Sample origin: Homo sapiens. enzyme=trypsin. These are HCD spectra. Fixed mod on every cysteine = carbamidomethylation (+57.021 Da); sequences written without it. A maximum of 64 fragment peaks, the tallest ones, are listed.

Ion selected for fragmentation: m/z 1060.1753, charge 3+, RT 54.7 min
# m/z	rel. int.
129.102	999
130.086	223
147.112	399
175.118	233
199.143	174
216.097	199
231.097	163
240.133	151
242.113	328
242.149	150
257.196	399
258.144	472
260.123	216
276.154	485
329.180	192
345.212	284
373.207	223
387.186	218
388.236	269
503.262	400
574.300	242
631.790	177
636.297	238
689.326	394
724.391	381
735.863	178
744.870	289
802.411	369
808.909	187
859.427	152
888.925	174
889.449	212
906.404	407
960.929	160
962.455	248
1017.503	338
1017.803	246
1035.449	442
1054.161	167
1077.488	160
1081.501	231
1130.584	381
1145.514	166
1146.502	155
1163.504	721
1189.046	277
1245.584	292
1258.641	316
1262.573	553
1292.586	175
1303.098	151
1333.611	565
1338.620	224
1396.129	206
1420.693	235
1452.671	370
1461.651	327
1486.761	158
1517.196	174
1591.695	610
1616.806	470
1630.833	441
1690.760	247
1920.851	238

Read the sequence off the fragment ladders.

For the precursor at m/z 1060.1753 in charge state 3+, the neutral mass is 3177.504 Da.

y series, C-terminal residue first, counted from water plus a proton (19.018):
y1 147.112: +128.094 = K
y2 276.154: +129.042 = E
y? 906.404: +630.250 = an open gap
y? 1035.449: +129.045 = E
y? 1163.504: +128.055 = Q
y? 1262.573: +99.069 = V
y? 1333.611: +71.038 = A
y? 1591.695: +258.084 = perhaps E + E
y? 1690.760: +99.065 = V
y? 1920.851: +230.091 = maybe E + T, or M + V; order not shown
Remaining mass between the last y ion and MH+: 1257.66 = an open gap

The b series goes from the N-terminus, and its starting value is a proton (1.007):
b2 257.196: +256.189 = perhaps K + K
b3 388.236: +131.040 = M
b4 503.262: +115.026 = D
b5 574.300: +71.038 = A
b6 689.326: +115.026 = D
b7 802.411: +113.085 = L/I
b8 889.449: +87.038 = S
b9 1017.503: +128.054 = Q
b10 1130.584: +113.081 = L/I
b11 1258.641: +128.057 = Q

Reading, N- to C-terminus: <256.189>MDADLSQLQ<230.091>V<258.084>AVQE<630.250>EK (unresolved stretches are given as masses). Any L could be I.

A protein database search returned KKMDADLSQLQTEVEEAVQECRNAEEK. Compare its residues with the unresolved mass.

Gap 256.189 -> KK (256.190)
Gap 230.091 -> TE (230.090)
Gap 258.084 -> EE (258.085)
Gap 630.250 -> C[Carbamidomethyl]RNAE (630.254)
Whole peptide: calculated 3177.492 Da, measured 3177.504.

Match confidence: 99%
Peak assignments: 129.102 is b2++, 130.086 is y1-NH3, 147.112 is y1, 216.097 is internal-SQ, 231.097 is internal-TE, 242.149 is internal-QL, 257.196 is b2, 258.144 is y2-H2O, 276.154 is y2, 329.180 is internal-LSQ, 387.186 is y3-H2O, 388.236 is b3, 503.262 is b4, 574.300 is b5, 631.790 is y10++, 689.326 is b6, 735.863 is b13-H2O++, 744.870 is b13++, 802.411 is b7, 889.449 is b8, 906.404 is y7, 960.929 is y16++, 1017.503 is b9, 1035.449 is y8, 1054.161 is precursor-H2O+++, 1081.501 is y18++, 1130.584 is b10, 1163.504 is y9, 1189.046 is y20++, 1245.584 is y21++, 1258.641 is b11, 1262.573 is y10, 1303.098 is y22++, 1333.611 is y11, 1338.620 is y23++, 1396.129 is y24++, 1461.651 is y25++, 1517.196 is y26-NH3++, 1591.695 is y13, 1690.760 is y14, 1920.851 is y16